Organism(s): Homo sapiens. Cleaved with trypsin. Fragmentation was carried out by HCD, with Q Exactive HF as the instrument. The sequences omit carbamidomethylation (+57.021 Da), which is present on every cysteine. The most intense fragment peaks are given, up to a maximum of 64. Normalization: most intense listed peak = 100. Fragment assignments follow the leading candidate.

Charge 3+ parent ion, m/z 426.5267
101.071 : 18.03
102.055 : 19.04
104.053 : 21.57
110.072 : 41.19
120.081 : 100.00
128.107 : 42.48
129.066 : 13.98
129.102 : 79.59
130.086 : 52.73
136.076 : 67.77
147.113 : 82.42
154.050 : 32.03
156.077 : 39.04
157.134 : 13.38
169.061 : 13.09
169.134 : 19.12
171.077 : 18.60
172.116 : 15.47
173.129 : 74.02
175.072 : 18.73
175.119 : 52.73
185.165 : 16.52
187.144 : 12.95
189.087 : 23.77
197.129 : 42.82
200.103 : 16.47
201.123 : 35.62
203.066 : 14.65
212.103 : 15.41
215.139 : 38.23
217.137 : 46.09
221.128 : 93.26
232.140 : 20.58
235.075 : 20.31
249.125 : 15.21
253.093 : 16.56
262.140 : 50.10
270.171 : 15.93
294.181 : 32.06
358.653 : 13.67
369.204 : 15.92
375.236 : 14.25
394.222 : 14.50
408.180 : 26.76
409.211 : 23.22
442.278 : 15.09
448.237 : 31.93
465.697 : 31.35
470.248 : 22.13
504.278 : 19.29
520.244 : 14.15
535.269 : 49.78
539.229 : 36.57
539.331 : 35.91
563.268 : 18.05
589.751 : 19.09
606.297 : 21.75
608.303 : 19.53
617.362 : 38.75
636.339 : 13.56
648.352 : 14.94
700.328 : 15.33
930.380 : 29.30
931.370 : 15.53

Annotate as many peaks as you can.
147.113 = y1 +K, 262.140 = y2 +D, 448.237 = y4 +SV, 563.268 = y5 +D, 700.328 = y6 +H, 408.180 = y7++ +D, 930.380 = y8 +D, 465.697 = y8++, 539.229 = y9++ +F, 589.751 = y10++ +T, 201.123 = b2 +VT, 129.102 = y1-H2O, 130.086 = y1-NH3, 173.129 = a2, 110.072 = H immonium, 120.081 = F immonium

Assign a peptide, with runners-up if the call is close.
VTFDDHDSVDK (firm)

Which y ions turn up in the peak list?
y1, y2, y4, y5, y6, y7, y8, y9 and y10.